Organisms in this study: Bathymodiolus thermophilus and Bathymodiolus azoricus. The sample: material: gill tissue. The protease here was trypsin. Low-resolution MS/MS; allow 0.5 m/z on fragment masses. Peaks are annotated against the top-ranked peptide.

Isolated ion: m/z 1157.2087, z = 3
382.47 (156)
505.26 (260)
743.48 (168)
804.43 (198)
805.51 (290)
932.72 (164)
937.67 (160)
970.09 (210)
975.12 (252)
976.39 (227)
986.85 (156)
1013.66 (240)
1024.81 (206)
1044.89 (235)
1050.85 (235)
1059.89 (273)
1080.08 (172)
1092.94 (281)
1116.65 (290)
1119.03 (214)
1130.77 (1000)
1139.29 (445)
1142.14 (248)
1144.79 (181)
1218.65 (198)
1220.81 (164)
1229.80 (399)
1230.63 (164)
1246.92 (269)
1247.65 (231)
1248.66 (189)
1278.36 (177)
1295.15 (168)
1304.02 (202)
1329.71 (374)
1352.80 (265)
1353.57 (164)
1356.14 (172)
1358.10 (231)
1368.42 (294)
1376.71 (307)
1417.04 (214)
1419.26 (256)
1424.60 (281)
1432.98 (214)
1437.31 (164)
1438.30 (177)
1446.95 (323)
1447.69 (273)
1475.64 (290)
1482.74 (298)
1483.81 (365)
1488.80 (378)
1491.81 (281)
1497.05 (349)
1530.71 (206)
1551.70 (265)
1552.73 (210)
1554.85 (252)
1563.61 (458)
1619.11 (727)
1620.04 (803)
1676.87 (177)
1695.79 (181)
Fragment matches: 1352.80 (y12), 975.12 (y28+++), 1247.65 (b12), 1475.64 (b14 +DI), 1059.89 (b21++), 1304.02 (b26++), 1368.42 (b27++ +Q), 1424.60 (b28++ +L), 1488.80 (b29++ +Q), 1619.11 (b31++ +M[Oxidation]I), 1295.15 (b26-H2O++), 804.43 (b8 or y15++), 1447.69 (y13-H2O or a14), 1248.66 (b12 13C)
Best match: AEEAM[Oxidation]ANAEGEKDISATQAALAESMAQLQM[Oxidation]ISK
Assignment confidence: 65%
Close rivals: AEEAMANAEGEKDISATQAALAESM[Oxidation]AQLQM[Oxidation]ISK 20%; AEEAM[Oxidation]ANAEGEKDISATQAALAESM[Oxidation]AQLQMISK 5%